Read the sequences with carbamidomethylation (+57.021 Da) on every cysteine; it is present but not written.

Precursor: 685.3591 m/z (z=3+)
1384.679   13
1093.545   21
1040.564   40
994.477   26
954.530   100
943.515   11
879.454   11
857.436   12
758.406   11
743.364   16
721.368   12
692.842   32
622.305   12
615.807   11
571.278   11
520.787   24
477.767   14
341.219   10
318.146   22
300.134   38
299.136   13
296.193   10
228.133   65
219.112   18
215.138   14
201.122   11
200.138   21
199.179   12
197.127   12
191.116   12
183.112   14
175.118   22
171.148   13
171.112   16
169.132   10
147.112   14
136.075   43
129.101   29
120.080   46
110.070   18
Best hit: LNIIDTPGHVDFTVEVER
Certainty: 40%
Alternatives: INIIDTPGHVDFTVEVER - 40%; INLIDTPGHVDFTVEVER - 15%
The sequence fits with Ile and with Leu.
Neutral mass: 2053.055 Da
Annotation for the first candidate:
| m/z | ion |
|---|---|
| 175.118 | y1 |
| 879.454 | y7 |
| 994.477 | y8 |
| 1093.545 | y9 |
| 615.807 | y10²⁺ |
| 1384.679 | y12 |
| 692.842 | y12²⁺ |
| 743.364 | y13²⁺ |
| 228.133 | b2 |
| 341.219 | b3 |
| 200.138 | a2 |
| 110.070 | imm(H) |
| 120.080 | imm(F) |

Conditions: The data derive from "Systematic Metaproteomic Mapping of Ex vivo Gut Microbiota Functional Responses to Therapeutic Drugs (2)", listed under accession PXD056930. Experimental condition: organism: human gut metagenome; material: feces (ex vivo cultured gut microbiota). Cleaved with trypsin. Run on Orbitrap Exploris 480, fragmented with HCD.